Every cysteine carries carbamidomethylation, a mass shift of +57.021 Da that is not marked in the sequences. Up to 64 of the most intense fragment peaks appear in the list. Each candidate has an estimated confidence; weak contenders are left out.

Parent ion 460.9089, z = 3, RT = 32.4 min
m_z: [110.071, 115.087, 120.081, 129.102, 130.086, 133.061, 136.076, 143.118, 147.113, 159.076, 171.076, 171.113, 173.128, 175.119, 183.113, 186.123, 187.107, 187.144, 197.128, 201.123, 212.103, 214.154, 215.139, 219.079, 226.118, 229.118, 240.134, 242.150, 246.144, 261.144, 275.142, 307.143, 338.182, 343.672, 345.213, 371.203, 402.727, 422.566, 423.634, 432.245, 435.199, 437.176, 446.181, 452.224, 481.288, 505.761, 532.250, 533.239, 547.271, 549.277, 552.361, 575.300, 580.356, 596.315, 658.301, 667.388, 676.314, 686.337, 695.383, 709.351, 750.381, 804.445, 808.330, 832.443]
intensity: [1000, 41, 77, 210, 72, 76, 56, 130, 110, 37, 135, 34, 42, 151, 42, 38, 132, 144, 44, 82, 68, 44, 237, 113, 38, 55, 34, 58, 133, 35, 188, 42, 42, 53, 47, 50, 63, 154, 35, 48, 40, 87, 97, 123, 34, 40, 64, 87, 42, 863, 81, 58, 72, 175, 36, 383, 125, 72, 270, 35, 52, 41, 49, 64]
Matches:
  DVRPQVHPNYR, probability 99%
Modified residues: none
Elemental formula: C60H93N21O17
Theoretical neutral mass: 1379.7058 Da
Share of listed intensity explained: 58%
Protein match: V-type proton ATPase subunit G 2 (ATP6V1G2, Q0VCV6)
Protein's organism: Bos taurus
Measured neutral mass: 1379.705 Da
Termini: one end was not made by the enzyme
Residues the ladder does not order: V2-R3, P4-Q5
Fragment assignments: 110.071: imm(H), 136.076: imm(Y), 175.119: y1, 187.107: a2, 212.103: int PN, 226.118: b4-NH3 2+, 275.142: y4 2+, 338.182: y2, 343.672: y5 2+, 371.203: b3, 422.566: y10 3+, 435.199: y3-NH3, 452.224: y3, 481.288: int VRPQ, 505.761: y8 2+, 532.250: y4-NH3, 549.277: y4, 575.300: y9-NH3 2+, 596.315: b5, 667.388: a6, 686.337: y5, 695.383: b6, 804.445: a7, 832.443: b7

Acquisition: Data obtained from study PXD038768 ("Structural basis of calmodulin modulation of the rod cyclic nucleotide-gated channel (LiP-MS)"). The sample was sourced from Bos taurus. Digested with trypsin. Mass spectrometer: Orbitrap Exploris 480. Fragmentation method: HCD.